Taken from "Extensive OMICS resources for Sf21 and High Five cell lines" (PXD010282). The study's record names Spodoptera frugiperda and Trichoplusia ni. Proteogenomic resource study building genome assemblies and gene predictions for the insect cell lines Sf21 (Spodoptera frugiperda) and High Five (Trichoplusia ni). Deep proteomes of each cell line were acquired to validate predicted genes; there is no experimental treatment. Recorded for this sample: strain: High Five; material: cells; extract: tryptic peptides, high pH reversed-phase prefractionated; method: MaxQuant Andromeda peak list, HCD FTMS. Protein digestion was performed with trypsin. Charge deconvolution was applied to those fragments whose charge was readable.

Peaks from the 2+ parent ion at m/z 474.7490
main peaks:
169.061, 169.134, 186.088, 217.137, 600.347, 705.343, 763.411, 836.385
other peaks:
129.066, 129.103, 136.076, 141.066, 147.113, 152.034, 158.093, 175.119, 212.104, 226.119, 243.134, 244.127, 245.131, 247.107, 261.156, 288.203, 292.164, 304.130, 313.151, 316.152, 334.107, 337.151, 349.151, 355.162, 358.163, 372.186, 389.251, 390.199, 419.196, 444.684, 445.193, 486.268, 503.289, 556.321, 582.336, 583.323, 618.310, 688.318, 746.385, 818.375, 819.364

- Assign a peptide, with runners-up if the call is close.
  GQYPNTLR - confident, 99%

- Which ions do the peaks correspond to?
  Imm-Y (136.076), a2 (158.093), b2-NH3 (169.061), y1 (175.119), b2 (186.088), internal-PN (212.104), y2 (288.203), y5-NH3^2 (292.164), internal-PNT (313.151), b3 (349.151), y3 (389.251), y4-NH3 (486.268), y5-H2O (582.336), y5-NH3 (583.323), y5 (600.347), y6-NH3 (746.385), y6 (763.411)

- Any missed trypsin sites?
  No.

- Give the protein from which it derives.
  Platelet-activating factor acetylhydrolase IB subunit beta homolog (LOC113493339, A0A7E5VFL5, Trichoplusia ni), residues 138 to 145.

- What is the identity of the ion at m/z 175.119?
  The ion y1 accounts for m/z 175.119: the last residue (R), charge 1+.